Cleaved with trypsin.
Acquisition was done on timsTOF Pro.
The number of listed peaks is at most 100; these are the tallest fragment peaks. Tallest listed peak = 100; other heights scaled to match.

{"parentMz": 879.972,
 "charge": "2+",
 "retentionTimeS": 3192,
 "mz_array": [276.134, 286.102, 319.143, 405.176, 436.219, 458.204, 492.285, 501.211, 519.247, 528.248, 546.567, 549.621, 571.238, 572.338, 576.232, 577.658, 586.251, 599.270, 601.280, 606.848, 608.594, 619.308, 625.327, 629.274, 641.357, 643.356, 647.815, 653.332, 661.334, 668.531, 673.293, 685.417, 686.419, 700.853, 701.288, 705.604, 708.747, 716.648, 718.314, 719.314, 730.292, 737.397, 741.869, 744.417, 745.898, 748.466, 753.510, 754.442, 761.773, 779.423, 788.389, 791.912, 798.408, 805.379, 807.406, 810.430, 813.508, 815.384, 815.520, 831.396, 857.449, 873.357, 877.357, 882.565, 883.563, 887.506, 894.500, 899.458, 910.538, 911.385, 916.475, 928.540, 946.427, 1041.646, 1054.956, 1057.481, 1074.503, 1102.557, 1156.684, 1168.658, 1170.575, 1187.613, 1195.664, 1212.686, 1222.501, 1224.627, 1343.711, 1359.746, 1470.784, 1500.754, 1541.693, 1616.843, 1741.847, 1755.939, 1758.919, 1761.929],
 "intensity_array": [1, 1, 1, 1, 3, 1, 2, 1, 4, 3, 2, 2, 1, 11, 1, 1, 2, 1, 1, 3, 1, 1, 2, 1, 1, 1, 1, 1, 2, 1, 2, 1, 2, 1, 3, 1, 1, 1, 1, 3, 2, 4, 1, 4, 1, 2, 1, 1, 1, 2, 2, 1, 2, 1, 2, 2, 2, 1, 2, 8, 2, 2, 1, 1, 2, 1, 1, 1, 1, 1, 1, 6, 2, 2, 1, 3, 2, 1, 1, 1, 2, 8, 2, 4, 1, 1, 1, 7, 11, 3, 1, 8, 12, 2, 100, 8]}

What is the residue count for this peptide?
Residues: 16.

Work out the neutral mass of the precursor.
Applying (m/z − 1.00728) × 2 yields 1757.929 Da.

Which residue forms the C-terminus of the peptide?
K = lysine.

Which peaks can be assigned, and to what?
572.338 (y5); 685.417 (y6 +L); 813.508 (y7 +K); 928.540 (y8 +D); 1041.646 (y9 +I); 1212.686 (y11 +GN); 606.848 (y11^2); 1359.746 (y12 +F); 744.417 (y13^2 +Q); 1616.843 (y14 +E); 718.314 (b7); 831.396 (b8 +I); 946.427 (b9 +D); 1074.503 (b10 +K); 1187.613 (b11 +L); 910.538 (y8-H2O); 1195.664 (y11-NH3); 1470.784 (y13-NH3); 586.251 (b6-H2O); 701.288 (b7-NH3); 1057.481 (b10-NH3); 1170.575 (b11-NH3); 741.869 (b14-NH3^2); 798.408 (b15-NH3^2); 1758.919 (parent); 405.176 (internal EQF)

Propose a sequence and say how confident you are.
AAEQFGNIDKLPNTLK (very strong)